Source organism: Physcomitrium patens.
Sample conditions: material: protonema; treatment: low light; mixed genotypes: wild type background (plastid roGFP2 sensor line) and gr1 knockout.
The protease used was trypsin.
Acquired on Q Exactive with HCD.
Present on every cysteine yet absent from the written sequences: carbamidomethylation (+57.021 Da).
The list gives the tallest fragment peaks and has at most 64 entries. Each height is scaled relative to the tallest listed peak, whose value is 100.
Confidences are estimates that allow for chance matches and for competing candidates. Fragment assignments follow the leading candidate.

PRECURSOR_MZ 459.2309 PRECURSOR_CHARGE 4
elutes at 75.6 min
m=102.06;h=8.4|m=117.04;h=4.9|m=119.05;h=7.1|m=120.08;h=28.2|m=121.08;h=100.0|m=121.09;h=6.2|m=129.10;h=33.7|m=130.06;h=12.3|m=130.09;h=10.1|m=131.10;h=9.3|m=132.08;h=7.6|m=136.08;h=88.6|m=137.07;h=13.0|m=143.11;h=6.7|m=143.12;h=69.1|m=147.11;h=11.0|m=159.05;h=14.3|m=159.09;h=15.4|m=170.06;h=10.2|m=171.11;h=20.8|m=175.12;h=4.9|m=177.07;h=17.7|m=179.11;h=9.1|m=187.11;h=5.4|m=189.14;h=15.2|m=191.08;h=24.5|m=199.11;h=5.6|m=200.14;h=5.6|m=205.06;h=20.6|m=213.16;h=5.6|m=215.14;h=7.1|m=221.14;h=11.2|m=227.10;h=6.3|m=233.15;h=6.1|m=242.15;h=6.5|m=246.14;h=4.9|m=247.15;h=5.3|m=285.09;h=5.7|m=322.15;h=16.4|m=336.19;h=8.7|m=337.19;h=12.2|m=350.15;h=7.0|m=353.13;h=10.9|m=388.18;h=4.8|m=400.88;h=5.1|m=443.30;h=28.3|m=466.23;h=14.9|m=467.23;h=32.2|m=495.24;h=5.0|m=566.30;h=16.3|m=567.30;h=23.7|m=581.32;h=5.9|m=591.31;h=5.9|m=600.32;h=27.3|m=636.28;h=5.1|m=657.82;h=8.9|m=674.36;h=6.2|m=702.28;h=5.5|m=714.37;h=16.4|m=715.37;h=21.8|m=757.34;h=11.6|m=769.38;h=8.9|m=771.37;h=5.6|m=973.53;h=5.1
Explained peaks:
  102.06 immonium E
  129.10 y1-H2O+
  130.09 y1-NH3+
  136.08 immonium Y
  143.12 a2+
  147.11 y1+
  159.09 immonium W
  171.11 b2+
  443.30 y4+
  591.31 y11-H2O++
  600.32 y11++
  657.82 y12++
  973.53 y9+
Peptide: AVYWDPETGKEDPAKK
Estimated probability: 90%
Not ruled out: none close
Mods: none
Chemical formula: C83H124N20O27
Calculated mass: 1832.8945 Da
Mass error: +0.0 ppm
Matched intensity: 34%
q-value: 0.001
Source protein: Ferredoxin--NADP reductase, chloroplastic (LOC112272760, A0A2K1IXW5)
Protein's organism: Physcomitrium patens
Neutral mass: 1832.894 Da